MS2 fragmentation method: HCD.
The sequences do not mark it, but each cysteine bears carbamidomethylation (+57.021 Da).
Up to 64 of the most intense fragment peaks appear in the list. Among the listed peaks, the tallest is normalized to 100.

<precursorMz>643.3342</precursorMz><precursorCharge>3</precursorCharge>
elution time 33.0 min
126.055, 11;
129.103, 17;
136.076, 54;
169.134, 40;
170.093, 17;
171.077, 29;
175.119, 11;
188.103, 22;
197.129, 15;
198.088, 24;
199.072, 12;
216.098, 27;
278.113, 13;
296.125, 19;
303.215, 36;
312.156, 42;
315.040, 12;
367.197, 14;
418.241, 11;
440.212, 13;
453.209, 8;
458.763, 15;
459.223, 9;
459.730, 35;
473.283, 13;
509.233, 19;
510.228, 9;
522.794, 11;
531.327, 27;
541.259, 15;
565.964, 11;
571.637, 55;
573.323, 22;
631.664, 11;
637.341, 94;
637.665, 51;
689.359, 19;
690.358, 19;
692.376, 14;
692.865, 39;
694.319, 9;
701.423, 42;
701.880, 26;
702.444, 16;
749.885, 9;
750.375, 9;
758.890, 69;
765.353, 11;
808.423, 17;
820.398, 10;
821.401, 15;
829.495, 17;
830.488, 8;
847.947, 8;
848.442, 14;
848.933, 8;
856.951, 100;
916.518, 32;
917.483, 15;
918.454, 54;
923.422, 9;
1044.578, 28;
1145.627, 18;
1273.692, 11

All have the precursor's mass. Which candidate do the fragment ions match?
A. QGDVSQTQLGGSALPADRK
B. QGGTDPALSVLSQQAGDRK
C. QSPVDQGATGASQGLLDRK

C
Matches among the b and y ions: 2 for A, 2 for B and 17 for C.

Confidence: 99%
Fragment annotation: 129.103 [y1-H2O], 169.134 [int(PV-CO)], 188.103 [a2], 197.129 [int(PV)], 198.088 [b2-H2O], 199.072 [b2-NH3], 216.098 [b2], 296.125 [b3-NH3], 303.215 [y2], 312.156 [int(PVD)], 418.241 [y3], 440.212 [int(PVDQ)], 458.763 [y8^2], 509.233 [b5-H2O], 522.794 [y10^2], 531.327 [y4], 571.637 [y17^3], 573.323 [y11^2], 637.341 [y13^2], 637.665 [precursor-NH3^3], 692.376 [y14-H2O^2], 692.865 [y14-NH3^2], 694.319 [b7-H2O], 701.423 [y6], 749.885 [y15-H2O^2], 750.375 [y15-NH3^2], 758.890 [y15^2], 765.353 [b8-H2O], 808.423 [y16^2], 829.495 [y7], 847.947 [y17-H2O^2], 848.442 [y17-NH3^2], 856.951 [y17^2], 916.518 [y8], 923.422 [b10-H2O], 1044.578 [y10], 1145.627 [y11], 1273.692 [y13]